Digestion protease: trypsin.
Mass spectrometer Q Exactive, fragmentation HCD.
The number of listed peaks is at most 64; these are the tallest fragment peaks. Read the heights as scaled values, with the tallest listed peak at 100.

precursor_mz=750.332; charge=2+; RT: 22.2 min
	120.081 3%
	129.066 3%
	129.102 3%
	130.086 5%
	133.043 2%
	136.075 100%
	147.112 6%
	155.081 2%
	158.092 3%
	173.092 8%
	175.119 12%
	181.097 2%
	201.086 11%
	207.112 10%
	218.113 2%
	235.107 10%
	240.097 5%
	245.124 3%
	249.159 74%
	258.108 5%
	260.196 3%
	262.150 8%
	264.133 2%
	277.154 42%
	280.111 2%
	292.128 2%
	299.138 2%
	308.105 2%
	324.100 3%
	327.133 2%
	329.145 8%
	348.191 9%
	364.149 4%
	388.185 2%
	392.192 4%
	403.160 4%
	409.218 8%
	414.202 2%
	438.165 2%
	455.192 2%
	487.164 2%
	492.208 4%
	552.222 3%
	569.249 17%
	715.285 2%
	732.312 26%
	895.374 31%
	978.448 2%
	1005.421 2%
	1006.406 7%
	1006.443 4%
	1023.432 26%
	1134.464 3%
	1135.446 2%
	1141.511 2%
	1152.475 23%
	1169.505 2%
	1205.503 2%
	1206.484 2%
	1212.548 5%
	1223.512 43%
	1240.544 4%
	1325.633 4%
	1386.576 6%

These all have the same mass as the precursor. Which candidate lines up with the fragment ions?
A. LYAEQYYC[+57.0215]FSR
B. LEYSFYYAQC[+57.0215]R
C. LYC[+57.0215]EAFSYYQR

Option A, LYAEQYYC[+57.0215]FSR. The b and y ion matches total 12 for A, 2 for B and 4 for C.

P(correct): 99%
Peak assignments: 120.08: immonium F | 133.04: immonium C(cam) | 136.08: immonium Y | 158.09: y1-NH3 | 173.09: internal AE-CO | 175.12: y1 | 201.09: internal AE | 207.11: internal YA-CO | 235.11: internal YA | 240.10: internal EQ-H2O | 245.12: y2-NH3 | 249.16: a2 | 258.11: internal EQ | 262.15: y2 | 264.13: internal QY-CO | 277.15: b2 | 280.11: internal C[+57.0215]F-CO | 292.13: internal QY | 299.14: internal YY-CO | 308.11: internal C[+57.0215]F | 324.10: internal YC[+57.0215] | 327.13: internal YY | 329.15: internal AEQ | 348.19: b3 | 364.15: internal YAE | 392.19: y3-NH3 | 409.22: y3 | 455.19: internal QYY | 487.16: internal YYC[+57.0215] | 492.21: internal YAEQ | 552.22: y4-NH3 | 569.25: y4 | 715.29: y5-NH3 | 732.31: y5 | 895.37: y6 | 1005.42: y7-H2O | 1006.41: y7-NH3 | 1023.43: y7 | 1134.46: y8-H2O | 1135.45: y8-NH3 | 1152.48: y8 | 1205.50: y9-H2O | 1206.48: y9-NH3 | 1223.51: y9 | 1386.58: y10